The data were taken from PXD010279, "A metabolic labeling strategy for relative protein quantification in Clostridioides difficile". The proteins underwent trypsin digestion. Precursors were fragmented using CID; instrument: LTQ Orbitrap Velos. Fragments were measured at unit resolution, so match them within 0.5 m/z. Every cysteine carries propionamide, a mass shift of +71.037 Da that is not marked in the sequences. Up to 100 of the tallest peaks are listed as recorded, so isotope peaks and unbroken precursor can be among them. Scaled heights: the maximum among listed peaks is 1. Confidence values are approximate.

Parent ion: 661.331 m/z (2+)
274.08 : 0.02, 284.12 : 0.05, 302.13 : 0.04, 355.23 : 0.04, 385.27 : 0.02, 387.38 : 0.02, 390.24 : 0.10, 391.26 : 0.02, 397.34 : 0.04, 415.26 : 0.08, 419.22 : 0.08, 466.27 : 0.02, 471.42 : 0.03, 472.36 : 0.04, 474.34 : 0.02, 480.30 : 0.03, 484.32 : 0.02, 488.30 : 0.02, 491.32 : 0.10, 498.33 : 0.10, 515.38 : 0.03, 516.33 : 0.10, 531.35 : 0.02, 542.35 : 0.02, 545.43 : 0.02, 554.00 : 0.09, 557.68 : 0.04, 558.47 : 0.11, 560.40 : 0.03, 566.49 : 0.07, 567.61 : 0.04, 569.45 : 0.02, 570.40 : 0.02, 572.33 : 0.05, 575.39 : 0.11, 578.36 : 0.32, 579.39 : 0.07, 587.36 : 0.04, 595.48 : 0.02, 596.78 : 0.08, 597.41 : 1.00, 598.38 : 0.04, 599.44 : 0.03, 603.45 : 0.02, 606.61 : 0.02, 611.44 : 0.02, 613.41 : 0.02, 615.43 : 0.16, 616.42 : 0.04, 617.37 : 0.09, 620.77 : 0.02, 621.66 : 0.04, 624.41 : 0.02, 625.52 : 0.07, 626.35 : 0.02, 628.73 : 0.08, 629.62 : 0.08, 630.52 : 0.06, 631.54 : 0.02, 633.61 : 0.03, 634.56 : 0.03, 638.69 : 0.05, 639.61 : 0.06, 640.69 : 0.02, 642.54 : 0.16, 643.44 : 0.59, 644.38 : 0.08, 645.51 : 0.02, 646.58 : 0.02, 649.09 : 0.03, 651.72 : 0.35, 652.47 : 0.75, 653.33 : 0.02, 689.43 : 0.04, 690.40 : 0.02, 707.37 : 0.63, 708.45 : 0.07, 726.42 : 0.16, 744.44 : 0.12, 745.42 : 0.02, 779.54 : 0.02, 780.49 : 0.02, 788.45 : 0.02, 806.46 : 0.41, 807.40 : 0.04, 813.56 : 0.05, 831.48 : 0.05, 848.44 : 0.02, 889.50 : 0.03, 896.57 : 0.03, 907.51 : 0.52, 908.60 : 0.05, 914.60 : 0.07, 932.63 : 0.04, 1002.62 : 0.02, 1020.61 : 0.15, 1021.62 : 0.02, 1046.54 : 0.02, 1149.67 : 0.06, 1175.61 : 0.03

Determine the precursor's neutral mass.
Subtract 1.00728 from the m/z and multiply the result by 2: 1320.647 Da.

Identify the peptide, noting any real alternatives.
1. ATELTVESTNEK (90%)

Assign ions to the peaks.
597.41,b_6-18
652.47,precursor-18(2+)
707.37,y_6
907.51,y_8
806.46,y_7
578.36,y_5
726.42,b_7-18
615.43,b_6
1020.61,y_9
744.44,b_7
575.39,y_10(2+)
491.32,y_4
516.33,b_5
390.24,y_3
498.33,b_5-18
415.26,b_4
579.39,y_5 M+1
914.60,b_9-18
708.45,y_6 M+1
1149.67,y_10
831.48,b_8
908.60,y_8 M+1
813.56,b_8-18
284.12,b_3-18
397.34,b_4-18
616.42,b_6 M+1
302.13,b_3
932.63,b_9
807.40,y_7 M+1
598.38,b_6-18 M+1
587.36,a_6
689.43,y_6-18
1175.61,b_11
889.50,y_8-18
560.40,y_5-18
788.45,y_7-18
387.38,a_4
1021.62,y_9 M+1
474.34,y_4-17
391.26,y_3 M+1
1046.54,b_10
745.42,b_7 M+1